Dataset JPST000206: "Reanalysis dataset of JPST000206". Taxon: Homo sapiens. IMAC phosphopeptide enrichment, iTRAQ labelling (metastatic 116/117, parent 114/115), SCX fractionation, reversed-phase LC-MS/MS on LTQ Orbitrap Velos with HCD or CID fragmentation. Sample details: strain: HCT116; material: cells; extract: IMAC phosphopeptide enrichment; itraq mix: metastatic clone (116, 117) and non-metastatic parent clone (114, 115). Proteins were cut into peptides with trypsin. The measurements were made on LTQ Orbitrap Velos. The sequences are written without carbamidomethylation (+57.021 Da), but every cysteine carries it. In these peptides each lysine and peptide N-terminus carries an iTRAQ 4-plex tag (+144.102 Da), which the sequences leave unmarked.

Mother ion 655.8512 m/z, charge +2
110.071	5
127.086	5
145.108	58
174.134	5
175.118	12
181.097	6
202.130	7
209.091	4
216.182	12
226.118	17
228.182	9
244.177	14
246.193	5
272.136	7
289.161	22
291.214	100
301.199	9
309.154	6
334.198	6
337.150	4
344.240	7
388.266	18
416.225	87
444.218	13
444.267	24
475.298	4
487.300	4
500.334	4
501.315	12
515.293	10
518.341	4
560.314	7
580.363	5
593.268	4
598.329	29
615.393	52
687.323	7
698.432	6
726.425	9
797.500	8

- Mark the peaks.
  291.21 is y1 +K; 518.34 is y3 +QV; 615.39 is y4 +P; 244.18 is b1 +V; 301.20 is b2 +G; 416.23 is b3 +D; 515.29 is b4 +V; 500.33 is y3-H2O; 501.32 is y3-NH3; 698.43 is y5-H3PO4; 797.50 is y6-H3PO4; 598.33 is b5-H3PO4; 216.18 is a1; 487.30 is a4; 226.12 is PQ internal; 145.11 is tag ion

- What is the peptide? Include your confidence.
  VGDVT(+79.97)PQVK (near certain)